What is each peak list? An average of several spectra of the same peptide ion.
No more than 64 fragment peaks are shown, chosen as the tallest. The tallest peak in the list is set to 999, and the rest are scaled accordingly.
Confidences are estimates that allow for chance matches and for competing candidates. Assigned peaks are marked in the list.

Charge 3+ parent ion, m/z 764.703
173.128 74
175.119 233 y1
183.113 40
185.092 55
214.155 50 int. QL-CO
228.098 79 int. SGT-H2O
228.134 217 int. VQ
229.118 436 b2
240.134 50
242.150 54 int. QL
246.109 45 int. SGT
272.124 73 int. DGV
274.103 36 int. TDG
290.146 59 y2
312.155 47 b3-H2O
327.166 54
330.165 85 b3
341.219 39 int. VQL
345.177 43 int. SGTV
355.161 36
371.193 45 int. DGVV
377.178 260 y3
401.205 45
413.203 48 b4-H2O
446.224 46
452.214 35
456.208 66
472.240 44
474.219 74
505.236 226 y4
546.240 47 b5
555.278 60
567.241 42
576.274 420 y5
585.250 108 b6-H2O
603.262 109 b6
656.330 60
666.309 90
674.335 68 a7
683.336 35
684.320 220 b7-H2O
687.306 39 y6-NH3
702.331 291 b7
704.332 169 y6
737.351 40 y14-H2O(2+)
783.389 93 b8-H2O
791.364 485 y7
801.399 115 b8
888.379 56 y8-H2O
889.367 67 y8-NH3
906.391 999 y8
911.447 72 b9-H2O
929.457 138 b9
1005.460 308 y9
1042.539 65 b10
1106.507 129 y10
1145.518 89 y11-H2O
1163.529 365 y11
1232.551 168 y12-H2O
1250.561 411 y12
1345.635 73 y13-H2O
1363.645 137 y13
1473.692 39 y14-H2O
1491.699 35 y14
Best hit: VETTDGVVQLSGTVDSQAQSDR
Confidence: 0.99
Modifications: none; Chemical formula: C92H154N28O40; Theoretical neutral mass: 2291.0877 Da; Intensity explained: 89%; Bond coverage: 19 of 21; Organism: Escherichia coli

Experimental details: The analysed material came from Escherichia coli. Precursor fragmentation: HCD.